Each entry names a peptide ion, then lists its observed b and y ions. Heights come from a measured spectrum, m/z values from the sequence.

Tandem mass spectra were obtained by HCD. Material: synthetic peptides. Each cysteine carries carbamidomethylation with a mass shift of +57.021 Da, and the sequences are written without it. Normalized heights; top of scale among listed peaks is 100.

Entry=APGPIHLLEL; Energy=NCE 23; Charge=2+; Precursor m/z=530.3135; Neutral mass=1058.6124
M/Z	intensity	label
132.102	31	y1
169.097	10	b2
261.145	19	y2
374.229	8	y3
400.245	12	b8 2+
446.269	13	y8 2+
464.766	100	b9 2+
494.795	67	y9 2+
573.314	7	b6
686.398	9	b7
799.482	47	b8
891.530	33	y8
928.525	31	b9
988.583	6	y9

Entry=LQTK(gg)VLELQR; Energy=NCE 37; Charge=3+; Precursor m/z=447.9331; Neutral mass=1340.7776
M/Z	intensity	label
175.119	48	y1
208.634	1	y3 2+
242.150	52	b2
293.171	2	b4 2+
303.178	29	y2
343.198	7	b3
416.262	84	y3
545.304	100	y4
585.336	4	b4
658.388	76	y5
684.404	3	b5
757.457	38	y6
999.595	2	y7

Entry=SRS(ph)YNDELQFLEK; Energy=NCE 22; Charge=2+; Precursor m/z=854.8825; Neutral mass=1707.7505
M/Z	intensity	label
147.113	50	y1
244.140	36	b2
276.155	52	y2
389.239	46	y3
411.139	26	b3
536.308	73	y4
587.232	21	b9 2+
660.766	45	b10 2+
664.366	41	y5
777.451	34	y6
781.830	65	b12 2+
803.272	85	b6
906.493	100	y7
932.315	30	b7
1045.399	42	b8
1173.457	59	b9
1298.626	34	y10
1320.526	29	b10
1433.610	41	b11
1465.625	23	y11
1562.652	45	b12